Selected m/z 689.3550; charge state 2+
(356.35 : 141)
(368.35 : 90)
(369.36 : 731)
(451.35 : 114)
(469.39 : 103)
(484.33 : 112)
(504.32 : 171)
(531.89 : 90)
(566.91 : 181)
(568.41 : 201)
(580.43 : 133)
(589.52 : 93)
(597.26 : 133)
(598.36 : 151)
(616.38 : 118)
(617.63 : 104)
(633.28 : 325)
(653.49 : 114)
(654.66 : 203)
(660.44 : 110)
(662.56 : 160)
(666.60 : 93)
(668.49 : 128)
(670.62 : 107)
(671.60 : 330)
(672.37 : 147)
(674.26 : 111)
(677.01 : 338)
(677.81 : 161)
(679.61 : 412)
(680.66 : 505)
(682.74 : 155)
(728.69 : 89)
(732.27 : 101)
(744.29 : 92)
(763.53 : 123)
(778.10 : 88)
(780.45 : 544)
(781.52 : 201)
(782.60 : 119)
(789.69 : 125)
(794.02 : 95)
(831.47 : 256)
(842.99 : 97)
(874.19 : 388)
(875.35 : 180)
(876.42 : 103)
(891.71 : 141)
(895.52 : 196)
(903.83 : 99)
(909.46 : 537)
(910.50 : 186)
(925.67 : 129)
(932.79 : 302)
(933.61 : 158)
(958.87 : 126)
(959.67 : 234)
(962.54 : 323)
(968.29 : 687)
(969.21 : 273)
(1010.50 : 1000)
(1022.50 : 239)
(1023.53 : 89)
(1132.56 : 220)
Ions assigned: 504.32 -> y4, 633.28 -> y5, 780.45 -> y6, 909.46 -> y7, 1022.50 -> y8, 568.41 -> y9^2, 356.35 -> b3, 469.39 -> b4, 598.36 -> b5, 451.35 -> b4-H2O, 580.43 -> b5-H2O, 680.66 -> precursor-H2O^2, 781.52 -> y6 M+1, 910.50 -> y7 M+1, 1023.53 -> y8 M+1
Possible peptides: {"EILLEFENQSR": "near certain"}
Modified residues: none
Calculated monoisotopic mass: 1376.6936 Da
Error: +1.3 ppm
Explained intensity: 27%
Cleavages seen: 6 of 10
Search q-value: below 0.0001
From protein: Uncharacterized protein (CGI_10021471, K1PT60)
Residues: 12-22
Organism: Magallana gigas
Neutral mass: 1376.695 Da
Order taken from the database: E1-I2, N8-R11

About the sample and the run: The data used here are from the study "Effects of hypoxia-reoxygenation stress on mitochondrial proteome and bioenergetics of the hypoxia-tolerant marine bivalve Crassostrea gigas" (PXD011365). Organism of origin: Magallana gigas. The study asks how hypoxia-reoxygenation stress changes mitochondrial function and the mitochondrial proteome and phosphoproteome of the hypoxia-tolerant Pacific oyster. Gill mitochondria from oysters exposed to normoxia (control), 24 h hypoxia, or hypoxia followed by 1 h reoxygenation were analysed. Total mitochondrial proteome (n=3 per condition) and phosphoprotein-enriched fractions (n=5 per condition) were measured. The sample: material: gill mitochondria; extract: phosphoprotein-enriched mitochondrial proteins. The digesting enzyme was trypsin. Fragments were measured at unit resolution, so match them within 0.5 m/z.